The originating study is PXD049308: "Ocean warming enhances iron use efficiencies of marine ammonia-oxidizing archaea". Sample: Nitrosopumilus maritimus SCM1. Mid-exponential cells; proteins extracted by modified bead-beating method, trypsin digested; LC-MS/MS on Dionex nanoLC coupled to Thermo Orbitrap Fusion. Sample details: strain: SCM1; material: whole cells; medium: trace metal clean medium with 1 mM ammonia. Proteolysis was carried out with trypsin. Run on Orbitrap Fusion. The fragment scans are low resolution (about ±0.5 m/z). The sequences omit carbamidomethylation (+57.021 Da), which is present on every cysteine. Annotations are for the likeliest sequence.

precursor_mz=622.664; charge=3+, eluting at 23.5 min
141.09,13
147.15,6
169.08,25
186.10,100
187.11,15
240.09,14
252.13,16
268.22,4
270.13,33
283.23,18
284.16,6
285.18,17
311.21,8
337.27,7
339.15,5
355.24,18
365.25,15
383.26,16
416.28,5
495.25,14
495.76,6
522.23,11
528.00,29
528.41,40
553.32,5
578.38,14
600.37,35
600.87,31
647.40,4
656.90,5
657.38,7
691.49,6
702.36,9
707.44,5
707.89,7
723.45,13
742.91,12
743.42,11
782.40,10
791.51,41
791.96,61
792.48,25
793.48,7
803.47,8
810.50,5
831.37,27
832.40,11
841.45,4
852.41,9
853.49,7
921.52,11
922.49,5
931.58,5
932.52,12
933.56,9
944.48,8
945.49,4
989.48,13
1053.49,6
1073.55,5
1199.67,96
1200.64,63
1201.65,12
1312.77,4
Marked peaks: 186.10: b2, 1199.67: y11, 791.51: y15++, 528.41: y15+++, 600.37: y11++, 169.08: b2-NH3, 285.18: b3, 365.25: b4-NH3, 495.25: y9++, 723.45: y7, 989.48: y9, 742.91: y14++, 782.40: y15-H2O++, 852.41: y8, 147.15: y1, 553.32: y5, 707.44: y13++, 656.90: y12++, 841.45: y16++, 1312.77: y12
Proposed peptides:
- ANVPATIPIHEGIYGGEK (0.99)
Mods: none | Chemical formula: C84H132N22O26 | Calculated monoisotopic mass: 1864.9683 Da | Share of listed intensity explained: 44% | Protein's organism: Nitrosopumilus maritimus | Measured neutral mass: 1864.970 Da | Order not fixed by the main ion series: A1-N2, P8-I9, G12-I13, Y14-E17